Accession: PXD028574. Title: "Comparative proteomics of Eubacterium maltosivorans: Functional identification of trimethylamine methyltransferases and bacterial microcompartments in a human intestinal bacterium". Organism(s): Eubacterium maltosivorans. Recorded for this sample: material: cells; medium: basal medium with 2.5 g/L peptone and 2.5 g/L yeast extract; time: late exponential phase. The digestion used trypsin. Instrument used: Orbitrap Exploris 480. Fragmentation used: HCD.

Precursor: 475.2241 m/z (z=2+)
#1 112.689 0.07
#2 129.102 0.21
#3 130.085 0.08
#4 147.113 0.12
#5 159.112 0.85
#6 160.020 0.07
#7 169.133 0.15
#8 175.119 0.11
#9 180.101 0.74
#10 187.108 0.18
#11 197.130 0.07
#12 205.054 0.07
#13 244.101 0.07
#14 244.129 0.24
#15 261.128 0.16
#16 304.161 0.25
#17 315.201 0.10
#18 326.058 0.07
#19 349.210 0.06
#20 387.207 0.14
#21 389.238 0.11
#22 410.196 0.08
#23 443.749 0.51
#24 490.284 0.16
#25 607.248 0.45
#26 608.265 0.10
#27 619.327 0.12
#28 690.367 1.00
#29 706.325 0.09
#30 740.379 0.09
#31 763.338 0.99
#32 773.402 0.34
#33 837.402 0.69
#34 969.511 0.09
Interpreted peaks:
175.119	y(1)
304.161	y(2)
607.248	y(5)
706.325	y(6)
763.338	y(7)
187.108	b(2)
244.129	b(3)
159.112	a(2)
387.207	internal VGVM
Match: SVGVMGDER (high)
PTMs: none | Elemental formula: C37H64N12O15S | Precursor mass error: +0.2 ppm | Cleavages seen: 5 of 8 | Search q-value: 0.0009 | Species: Eubacterium maltosivorans | Neutral mass: 948.434 Da
Further peaks fit a co-eluting peptide: IM[+15.9949]AETLEK, 2+, precursor 475.75. Ions: y(1) 147.113, b(2) 261.128, y(3) 389.238, y(4) 490.284, y(5) 619.327, y(6) 690.367, y(7) 837.402